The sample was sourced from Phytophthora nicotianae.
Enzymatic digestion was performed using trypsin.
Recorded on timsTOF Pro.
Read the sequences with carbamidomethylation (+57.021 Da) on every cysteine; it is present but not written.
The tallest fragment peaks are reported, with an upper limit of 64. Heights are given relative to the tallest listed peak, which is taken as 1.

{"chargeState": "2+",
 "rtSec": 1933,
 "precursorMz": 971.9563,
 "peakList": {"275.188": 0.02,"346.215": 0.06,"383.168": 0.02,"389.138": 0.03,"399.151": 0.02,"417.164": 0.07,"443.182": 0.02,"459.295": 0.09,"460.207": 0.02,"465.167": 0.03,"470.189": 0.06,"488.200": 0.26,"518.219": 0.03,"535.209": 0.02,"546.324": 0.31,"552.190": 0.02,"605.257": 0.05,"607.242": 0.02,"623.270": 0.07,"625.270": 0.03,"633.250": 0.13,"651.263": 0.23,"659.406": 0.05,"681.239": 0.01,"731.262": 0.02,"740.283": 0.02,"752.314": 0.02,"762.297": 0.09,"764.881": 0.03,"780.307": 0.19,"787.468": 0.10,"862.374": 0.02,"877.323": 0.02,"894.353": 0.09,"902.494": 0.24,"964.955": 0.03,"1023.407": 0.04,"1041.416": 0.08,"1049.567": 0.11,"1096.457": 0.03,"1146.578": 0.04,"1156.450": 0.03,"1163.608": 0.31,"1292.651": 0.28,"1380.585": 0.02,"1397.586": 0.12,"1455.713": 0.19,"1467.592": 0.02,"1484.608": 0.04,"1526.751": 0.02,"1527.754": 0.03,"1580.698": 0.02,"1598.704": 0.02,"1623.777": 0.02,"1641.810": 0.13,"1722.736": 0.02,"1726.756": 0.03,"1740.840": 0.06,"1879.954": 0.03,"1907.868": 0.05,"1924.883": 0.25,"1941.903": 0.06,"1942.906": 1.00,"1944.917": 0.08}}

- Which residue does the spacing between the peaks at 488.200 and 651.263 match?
  The peaks are 163.063 apart, matching tyrosine (Y) with residue mass 163.063.

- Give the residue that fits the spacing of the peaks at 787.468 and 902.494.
  The spacing comes out at 115.026. That corresponds to aspartate (D), residue mass 115.027.

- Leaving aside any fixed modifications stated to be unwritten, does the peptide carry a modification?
  Modifications to report: none.

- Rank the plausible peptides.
  DSVDAYENFDQISLAQK (confident, 99%)

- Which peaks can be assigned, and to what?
  b4-H2O+	399.15
b4+	417.16
y4+	459.30
a5+	460.21
b5-H2O+	470.19
b5+	488.20
y5+	546.32
a6+	623.27
b6-H2O+	633.25
b6+	651.26
y6+	659.41
a7+	752.31
b7-H2O+	762.30
b7+	780.31
y7+	787.47
b8-NH3+	877.32
b8+	894.35
y8+	902.49
b9-H2O+	1023.41
b9+	1041.42
y9+	1049.57
y10-NH3+	1146.58
b10+	1156.45
y10+	1163.61
y11+	1292.65
b12+	1397.59
y12+	1455.71
b13-NH3+	1467.59
b13+	1484.61
y13+	1526.75
y13+ isotope	1527.75
y14-H2O+	1623.78
y15+	1740.84
p+	1942.91

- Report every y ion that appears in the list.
  y4, y5, y6, y7, y8, y9, y10, y11, y12, y13 and y15.

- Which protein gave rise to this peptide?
  Clathrin heavy chain (L915_08423, W2GVQ7), residues 1497 to 1513 (not unique: other genes encoding it, 1).

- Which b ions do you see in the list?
  b4, b5, b6, b7, b8, b9, b10, b12 and b13.